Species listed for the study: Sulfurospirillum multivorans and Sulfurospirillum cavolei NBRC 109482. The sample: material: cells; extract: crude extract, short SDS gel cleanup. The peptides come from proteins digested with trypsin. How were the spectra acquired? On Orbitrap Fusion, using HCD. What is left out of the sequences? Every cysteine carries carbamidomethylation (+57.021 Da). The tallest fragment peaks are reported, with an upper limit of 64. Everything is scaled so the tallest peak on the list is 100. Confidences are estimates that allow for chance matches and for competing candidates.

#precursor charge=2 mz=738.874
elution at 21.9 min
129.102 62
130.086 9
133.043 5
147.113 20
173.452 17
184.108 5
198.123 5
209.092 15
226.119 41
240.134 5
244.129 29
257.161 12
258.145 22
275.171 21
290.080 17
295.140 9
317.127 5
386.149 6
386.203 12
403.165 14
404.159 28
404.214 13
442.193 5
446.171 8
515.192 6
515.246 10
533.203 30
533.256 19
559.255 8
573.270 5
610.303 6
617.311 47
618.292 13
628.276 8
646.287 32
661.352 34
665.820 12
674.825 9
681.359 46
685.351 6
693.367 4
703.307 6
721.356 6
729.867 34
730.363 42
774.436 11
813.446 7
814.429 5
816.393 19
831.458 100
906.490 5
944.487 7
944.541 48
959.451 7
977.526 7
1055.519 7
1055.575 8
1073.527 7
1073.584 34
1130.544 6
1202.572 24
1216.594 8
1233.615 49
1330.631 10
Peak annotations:
| m/z | ion |
|---|---|
| 831.458 | y7 |
| 129.102 | y1-H2O |
| 1233.615 | y10 |
| 944.541 | y8 |
| 617.311 | y10(2+) |
| 681.359 | y11(2+) |
| 730.363 | parent-NH3(2+) |
| 226.119 | b2-H2O |
| 729.867 | parent-H2O(2+) |
| 661.352 | y5 |
| 1073.584 | y9 |
| 646.287 | b5 |
| 533.203 | b4 |
| 244.129 | b2 |
| 404.159 | b3 |
| 1202.572 | b10 |
| 258.145 | y2-NH3 |
| 275.171 | y2 |
| 147.113 | y1 |
| 533.256 | y4 |
| 816.393 | b7 |
| 290.080 | internal-CE |
| 403.165 | internal-CEI |
| 404.214 | y3 |
| 618.292 | a5 |
| 386.203 | y3-H2O |
| 665.820 | b11(2+) |
| 257.161 | y2-H2O |
| 774.436 | y6 |
| 1330.631 | b11 |
| 515.246 | y4-H2O |
| 130.086 | y1-NH3 |
| 1216.594 | y10-NH3 |
| 1055.575 | y9-H2O |
| 628.276 | b5-H2O |
| 944.487 | b8 |
| 1055.519 | b9-H2O |
| 813.446 | y7-H2O |
| 1073.527 | b9 |
| 703.307 | b6 |
| 386.149 | b3-H2O |
| 515.192 | b4-H2O |
| 133.043 | immonium C(cam) |
| 814.429 | y7-NH3 |
Best candidate: DKCEIGLKEEQK
Reliability: very strong, 99%
Next best: -
Monoisotopic mass: 1475.7290 Da; Matched intensity: 87%; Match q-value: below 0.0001; Protein match: DUF1847 domain-containing protein (SMUL_1464, A0AA86AM23); Protein positions: 125-136; Neutral mass: 1475.733 Da; Stretches of unproven order: none